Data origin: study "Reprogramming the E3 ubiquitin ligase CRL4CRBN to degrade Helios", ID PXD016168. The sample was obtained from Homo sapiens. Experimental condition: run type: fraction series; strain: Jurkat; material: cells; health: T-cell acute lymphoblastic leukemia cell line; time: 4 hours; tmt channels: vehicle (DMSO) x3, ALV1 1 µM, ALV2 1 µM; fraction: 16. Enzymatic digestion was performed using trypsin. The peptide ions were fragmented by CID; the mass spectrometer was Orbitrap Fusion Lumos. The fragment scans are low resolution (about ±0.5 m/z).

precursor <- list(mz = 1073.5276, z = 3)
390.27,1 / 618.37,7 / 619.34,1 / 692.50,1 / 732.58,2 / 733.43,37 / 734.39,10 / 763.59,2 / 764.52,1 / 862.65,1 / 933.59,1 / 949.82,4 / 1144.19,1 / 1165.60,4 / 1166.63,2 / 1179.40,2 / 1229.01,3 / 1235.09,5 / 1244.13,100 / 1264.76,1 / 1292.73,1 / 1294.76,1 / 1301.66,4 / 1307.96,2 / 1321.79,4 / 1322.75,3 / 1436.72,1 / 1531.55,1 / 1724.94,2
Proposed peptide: [TMT6plex]-C[Carbamidomethyl]LDDPPAQIREEEDEMGAAVASGTAK[TMT6plex]
Chance of being right: 90%
Modified residues: a TMT 6/10/11-plex tag on the N-terminus, carbamidomethylation on C1 and a TMT 6/10/11-plex tag on K26
Formula: C128[13C]8H222N34[15N]2O49S2
Precursor error: -0.8 ppm
Explained intensity: 39%
Bond coverage: 10 of 25
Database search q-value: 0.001
Species: Homo sapiens
Observed mass: 3217.561 Da
Order taken from the database: L2-D3, P5-E13, E15-A18, G23-K26
Fragment annotation: 733.43 is b4 | 734.39 is b4 iso1 | 618.37 is b3 | 949.82 is b14++ | 1321.79 is y12 | 1322.75 is y12 iso1 | 1229.01 is b20++ | 763.59 is y6 | 1179.40 is b19++ | 1307.96 is b22++ | 692.50 is y5 | 619.34 is b3 iso1 | 390.27 is b1 | 933.59 is y8 | 764.52 is y6 iso1 | 1436.72 is y13